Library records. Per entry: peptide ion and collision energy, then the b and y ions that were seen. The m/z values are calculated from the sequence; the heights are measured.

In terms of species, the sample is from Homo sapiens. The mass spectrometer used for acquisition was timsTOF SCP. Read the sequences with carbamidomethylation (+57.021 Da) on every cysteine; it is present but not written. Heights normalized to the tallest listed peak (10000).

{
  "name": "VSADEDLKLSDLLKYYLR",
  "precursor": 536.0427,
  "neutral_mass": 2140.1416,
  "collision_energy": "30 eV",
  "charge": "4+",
  "ions": [[288.203,1953,"y2"],[307.668,8281,"y4 2+"],[371.716,9844,"y5 2+"],[451.266,6797,"y3"],[484.800,5703,"y7 2+"],[585.830,10000,"y9 2+"],[614.330,4688,"y4"],[617.241,5938,"b6"],[642.372,5234,"y10 2+"],[706.419,5391,"y11 2+"],[742.425,4141,"y5"],[762.961,3438,"y12 2+"],[855.509,2500,"y6"],[884.996,4609,"y14 2+"],[968.593,5234,"y7"]]
}

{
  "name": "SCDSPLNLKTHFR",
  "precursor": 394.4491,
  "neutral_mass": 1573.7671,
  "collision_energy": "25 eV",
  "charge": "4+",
  "ions": [[322.187,3293,"y2"],[363.097,4146,"b3"],[401.240,10000,"y6 2+"],[450.129,5122,"b4"],[458.262,7197,"y7 2+"],[459.246,7925,"y3"],[547.182,5854,"b5"],[560.294,9634,"y4"],[563.330,6953,"y9 2+"],[627.301,5366,"b11 2+"],[688.389,5854,"y5"],[801.473,5122,"y6"],[915.516,2439,"y7"]]
}

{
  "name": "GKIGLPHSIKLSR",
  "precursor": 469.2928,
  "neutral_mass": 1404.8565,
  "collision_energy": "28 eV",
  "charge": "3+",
  "ions": [[235.160,1295,"b5 2+"],[262.151,797,"y2"],[299.208,2925,"b3"],[352.216,3123,"b7 2+"],[352.227,2426,"y6 2+"],[356.229,1827,"b4"],[375.235,1927,"y3"],[395.732,2059,"b8 2+"],[420.756,6377,"y7 2+"],[452.274,1295,"b9 2+"],[469.283,9570,"y8 2+"],[469.313,1827,"b5"],[503.330,4685,"y4"],[525.825,3323,"y9 2+"],[554.335,4485,"y10 2+"],[566.366,1628,"b6"],[610.877,5649,"y11 2+"],[616.380,2659,"b12 2+"],[616.414,3354,"y5"],[703.425,1727,"b7"],[703.446,10000,"y6"],[840.505,3787,"y7"],[903.541,2260,"b9"],[937.558,1993,"y8"]]
}

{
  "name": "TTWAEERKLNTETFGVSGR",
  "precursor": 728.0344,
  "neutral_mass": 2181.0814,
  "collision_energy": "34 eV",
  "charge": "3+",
  "ions": [[311.669,6987,"y6 2+"],[389.182,6714,"b3"],[418.241,6851,"y4"],[460.219,4932,"b4"],[475.262,8770,"y5"],[501.754,4795,"b8 2+"],[558.296,7808,"b9 2+"],[622.331,4246,"y6"],[654.849,6851,"y12 2+"],[723.378,6714,"y7"],[732.900,7124,"y13 2+"],[852.421,4385,"y8"],[861.942,3699,"y15 2+"],[874.405,4521,"b7"],[897.461,6987,"y16 2+"],[953.469,10000,"y9"],[990.500,8081,"y17 2+"]]
}

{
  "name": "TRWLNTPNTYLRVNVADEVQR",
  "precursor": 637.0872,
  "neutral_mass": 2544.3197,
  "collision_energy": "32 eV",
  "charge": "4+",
  "ions": [[303.178,6523,"y2"],[402.246,3479,"y3"],[444.235,3333,"b3"],[515.270,7827,"y9 2+"],[531.289,9565,"y4"],[557.319,7100,"b4"],[593.320,7100,"y10 2+"],[646.315,6230,"y5"],[649.862,8843,"y11 2+"],[671.362,6665,"b5"],[731.394,8696,"y12 2+"],[772.410,10000,"b6"],[838.939,9277,"y14 2+"],[887.466,8984,"y15 2+"],[930.464,4058,"y8"]]
}

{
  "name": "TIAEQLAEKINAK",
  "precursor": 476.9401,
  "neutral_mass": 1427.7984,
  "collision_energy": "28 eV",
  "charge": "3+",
  "ions": [[215.139,6714,"b2"],[286.176,2482,"b3"],[332.193,10000,"y3"],[387.229,4963,"y7 2+"],[443.771,5620,"y8 2+"],[445.277,7227,"y4"],[507.801,8906,"y9 2+"],[543.277,2408,"b5"],[572.322,4160,"y10 2+"],[573.372,4890,"y5"],[606.335,3870,"b11 2+"],[607.841,6426,"y11 2+"],[664.383,4087,"y12 2+"],[702.414,5693,"y6"],[773.452,8760,"y7"],[886.536,2263,"y8"],[1014.594,730,"y9"]]
}

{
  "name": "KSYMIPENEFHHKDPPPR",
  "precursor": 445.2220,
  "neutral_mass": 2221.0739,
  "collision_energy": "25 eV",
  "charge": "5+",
  "ions": [[233.642,1202,"y4 2+"],[272.172,529,"y2"],[355.203,2693,"y6 2+"],[369.224,1538,"y3"],[379.198,2981,"b3"],[423.733,3364,"y7 2+"],[425.212,961,"b7 2+"],[466.277,10000,"y4"],[492.262,4182,"y8 2+"],[510.238,3318,"b4"],[565.796,3269,"y9 2+"],[581.304,2068,"y5"],[709.399,2115,"y6"],[751.860,1682,"y12 2+"]]
}

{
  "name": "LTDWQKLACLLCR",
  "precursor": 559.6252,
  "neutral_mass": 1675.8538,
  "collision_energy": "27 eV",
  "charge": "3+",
  "ions": [[330.166,4758,"b3"],[448.234,10000,"y3"],[516.245,9609,"b4"],[561.318,7769,"y4"],[581.315,9126,"y9 2+"],[644.304,1942,"b5"],[674.355,5049,"y10 2+"],[721.348,5146,"y5"],[731.868,5825,"y11 2+"],[772.399,874,"b6"],[782.392,874,"y12 2+"],[792.385,3398,"y6"],[905.470,5923,"y7"],[1033.565,4465,"y8"]]
}

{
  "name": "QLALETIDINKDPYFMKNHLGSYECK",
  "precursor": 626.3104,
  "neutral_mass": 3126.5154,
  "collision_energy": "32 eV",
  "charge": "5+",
  "ions": [[300.128,10000,"y4 2+"],[307.143,6768,"y2"],[313.187,6460,"b3"],[372.155,6538,"y6 2+"],[426.271,4614,"b4"],[436.186,8462,"y3"],[497.227,5308,"y8 2+"],[555.314,1461,"b5"],[618.296,4307,"y10 2+"],[620.351,4077,"b11 2+"],[656.361,3076,"b6"],[683.816,2539,"y11 2+"],[686.281,3154,"y5"],[743.303,5537,"y6"],[757.350,5464,"y12 2+"],[769.445,3154,"b7"],[856.387,3999,"y7"],[993.446,4307,"y8"],[1107.489,3845,"y9"]]
}

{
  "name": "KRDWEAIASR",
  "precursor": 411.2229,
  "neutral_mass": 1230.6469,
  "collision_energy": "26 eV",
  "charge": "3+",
  "ions": [[262.151,4070,"y2"],[333.188,10000,"y3"],[400.230,9292,"b3"],[446.272,7344,"y4"],[517.309,7700,"y5"],[552.283,5400,"y9 2+"],[586.310,5576,"b4"],[646.352,6460,"y6"],[715.352,3274,"b5"],[786.389,4070,"b6"]]
}

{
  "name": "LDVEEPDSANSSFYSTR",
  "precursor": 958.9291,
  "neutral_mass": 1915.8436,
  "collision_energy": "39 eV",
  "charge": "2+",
  "ions": [[229.118,5000,"b2"],[328.187,8999,"b3"],[363.199,6748,"y3"],[457.229,1125,"b4"],[526.262,2625,"y4"],[586.272,10000,"b5"],[683.325,5376,"b6"],[760.362,5376,"y6"],[847.394,3000,"y7"],[885.384,7749,"b8"],[961.437,5000,"y8"],[1032.474,5376,"y9"],[1331.586,5127,"y12"]]
}

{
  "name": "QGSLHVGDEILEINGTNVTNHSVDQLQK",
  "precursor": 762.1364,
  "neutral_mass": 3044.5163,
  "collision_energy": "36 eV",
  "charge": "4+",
  "ions": [[273.119,5508,"b3"],[275.171,4626,"y2"],[388.255,3264,"y3"],[462.215,7417,"b9 2+"],[477.754,3198,"y8 2+"],[516.314,4626,"y4"],[518.757,8843,"b10 2+"],[575.299,4014,"b11 2+"],[585.299,5918,"y10 2+"],[622.331,4421,"b6"],[631.341,3945,"y5"],[634.833,7212,"y11 2+"],[639.820,4014,"b12 2+"],[679.352,3264,"b7"],[691.855,4490,"y12 2+"],[730.409,2993,"y6"],[742.379,10000,"y13 2+"],[770.889,7822,"y14 2+"],[794.379,1361,"b8"],[817.441,3130,"y7"],[827.911,9321,"y15 2+"],[884.453,3877,"y16 2+"],[923.422,1565,"b9"],[948.974,3401,"y17 2+"],[954.500,1497,"y8"],[1005.516,2856,"y18 2+"],[1036.506,1293,"b10"],[1068.543,2177,"y9"]]
}

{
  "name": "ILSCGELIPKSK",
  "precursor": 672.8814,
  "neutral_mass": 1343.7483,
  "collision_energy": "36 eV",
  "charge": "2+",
  "ions": [[227.175,3557,"b2"],[314.207,3020,"b3"],[362.240,4094,"y3"],[459.293,10000,"y4"],[572.377,2886,"y5"],[660.302,3088,"b6"],[685.461,4094,"y6"],[773.386,1410,"b7"],[814.503,604,"y7"],[871.525,806,"y8"],[1031.555,2617,"y9"],[1118.587,604,"y10"]]
}